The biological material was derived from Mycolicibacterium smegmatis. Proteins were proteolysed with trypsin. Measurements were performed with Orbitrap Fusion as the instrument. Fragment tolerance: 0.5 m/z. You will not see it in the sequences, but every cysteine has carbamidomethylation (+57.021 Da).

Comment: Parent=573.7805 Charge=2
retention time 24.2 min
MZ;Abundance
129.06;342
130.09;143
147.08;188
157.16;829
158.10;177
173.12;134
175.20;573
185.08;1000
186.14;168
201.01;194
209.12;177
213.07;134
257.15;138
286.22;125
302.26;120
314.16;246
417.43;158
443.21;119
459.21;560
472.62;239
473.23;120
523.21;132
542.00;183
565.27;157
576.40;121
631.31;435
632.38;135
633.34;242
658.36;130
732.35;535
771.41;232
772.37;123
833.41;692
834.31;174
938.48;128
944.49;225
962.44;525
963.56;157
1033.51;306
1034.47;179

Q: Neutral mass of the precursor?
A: The expression (m/z − 1.00728) × 2 evaluates to 1145.546 Da.

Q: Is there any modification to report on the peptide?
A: No.

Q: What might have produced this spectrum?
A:
- LAETTGDFHR, 99%

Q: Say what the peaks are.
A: 157.16 [a2] | 175.20 [y1] | 185.08 [b2] | 286.22 [a3] | 314.16 [b3] | 417.43 [y7²⁺] | 459.21 [y3] | 631.31 [y5] | 632.38 [y5 13C] | 732.35 [y6] | 833.41 [y7] | 834.31 [y7 13C] | 944.49 [a9 or y8-H2O] | 962.44 [y8] | 963.56 [y8 13C] | 1033.51 [y9] | 1034.47 [y9 13C]

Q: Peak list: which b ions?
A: b2 and b3.